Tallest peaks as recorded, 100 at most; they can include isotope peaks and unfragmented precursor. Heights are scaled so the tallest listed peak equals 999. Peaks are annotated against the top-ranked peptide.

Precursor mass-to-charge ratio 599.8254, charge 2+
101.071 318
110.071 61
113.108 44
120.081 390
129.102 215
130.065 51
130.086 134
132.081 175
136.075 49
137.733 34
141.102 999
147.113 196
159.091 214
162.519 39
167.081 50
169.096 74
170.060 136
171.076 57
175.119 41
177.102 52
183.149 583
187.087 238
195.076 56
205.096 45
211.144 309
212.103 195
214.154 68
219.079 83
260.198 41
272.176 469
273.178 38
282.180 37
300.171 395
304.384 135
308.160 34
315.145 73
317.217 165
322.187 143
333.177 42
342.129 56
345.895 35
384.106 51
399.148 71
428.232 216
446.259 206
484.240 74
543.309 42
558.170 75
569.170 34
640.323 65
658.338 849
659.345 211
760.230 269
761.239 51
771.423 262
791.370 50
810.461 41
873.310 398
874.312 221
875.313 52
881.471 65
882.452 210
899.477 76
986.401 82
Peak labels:
y6: 658.338
a2: 272.176
b2: 300.171
imm. Q: 101.071
y7: 771.423
b3: 428.232
y1-H2O: 129.102
imm. W: 159.091
y6 13C: 659.345
y8-NH3: 882.452
y4: 446.259
y1: 147.113
y3: 317.217
y1-NH3: 130.086
y8: 899.477
int(PDEG): 399.148
y8-H2O: 881.471
y6-H2O: 640.323
int(PDE): 342.129
y2: 260.198
a2 13C: 273.178
Proposed sequence: LWQIPDEGLK (secure)
Modified residues: none | Theoretical neutral mass: 1197.6394 Da | Precursor mass error: -2.6 ppm | Matched intensity: 44% | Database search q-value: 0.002 | Protein: Coronin (PCOR1329_LOCUS52565, A0ABN9UXK7) | Position in protein: 101-110 | Observed mass: 1197.636 Da

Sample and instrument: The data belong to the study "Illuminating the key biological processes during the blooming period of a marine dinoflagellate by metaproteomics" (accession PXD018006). Sample origin: Prorocentrum donghaiense. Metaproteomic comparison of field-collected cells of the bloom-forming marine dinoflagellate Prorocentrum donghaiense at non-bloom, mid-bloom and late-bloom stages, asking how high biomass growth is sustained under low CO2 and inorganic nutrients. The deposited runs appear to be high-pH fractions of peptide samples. Conditions of this sample: material: cells (field phytoplankton); setting: coastal sea, dinoflagellate bloom area; extract: tryptic peptides, high-pH reversed-phase fraction. For digestion, trypsin was used. Instrument: Q Exactive HF, HCD.